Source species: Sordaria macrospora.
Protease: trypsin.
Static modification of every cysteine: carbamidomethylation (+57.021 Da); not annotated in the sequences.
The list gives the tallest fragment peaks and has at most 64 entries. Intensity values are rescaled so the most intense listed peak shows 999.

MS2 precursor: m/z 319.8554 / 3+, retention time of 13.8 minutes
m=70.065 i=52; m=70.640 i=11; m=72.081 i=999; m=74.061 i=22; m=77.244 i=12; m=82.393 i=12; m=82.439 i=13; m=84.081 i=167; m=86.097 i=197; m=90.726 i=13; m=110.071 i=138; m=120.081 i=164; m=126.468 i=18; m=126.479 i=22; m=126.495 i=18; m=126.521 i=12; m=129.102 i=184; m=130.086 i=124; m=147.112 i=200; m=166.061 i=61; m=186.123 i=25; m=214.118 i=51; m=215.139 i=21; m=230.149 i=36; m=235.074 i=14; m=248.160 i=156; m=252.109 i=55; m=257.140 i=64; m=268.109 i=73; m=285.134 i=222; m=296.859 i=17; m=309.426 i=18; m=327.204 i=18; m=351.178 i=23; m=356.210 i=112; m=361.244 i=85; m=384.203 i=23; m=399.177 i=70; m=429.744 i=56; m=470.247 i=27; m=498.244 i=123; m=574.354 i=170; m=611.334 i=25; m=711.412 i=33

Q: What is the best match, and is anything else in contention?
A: VFHNVLTK (prob. 99%)

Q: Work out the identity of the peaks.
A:
* 72.08 = Imm-V
* 285.13 = int FH
* 147.11 = y1+
* 86.10 = Imm-L/I
* 129.10 = y1-H2O+
* 574.35 = y5+
* 84.08 = Imm-K-NH3
* 120.08 = Imm-F
* 248.16 = y2+
* 110.07 = Imm-H
* 130.09 = y1-NH3+
* 498.24 = b4+
* 356.21 = y6++
* 361.24 = y3+
* 399.18 = int FHN
* 257.14 = int FH-CO
* 429.74 = y7++
* 252.11 = int HN
* 214.12 = int NV
* 230.15 = y2-H2O+
* 711.41 = y6+
* 470.25 = a4+
* 186.12 = int NV-CO
* 384.20 = b3+
* 351.18 = int HNV
* 74.06 = y1++
* 215.14 = int LT
* 327.20 = int NVL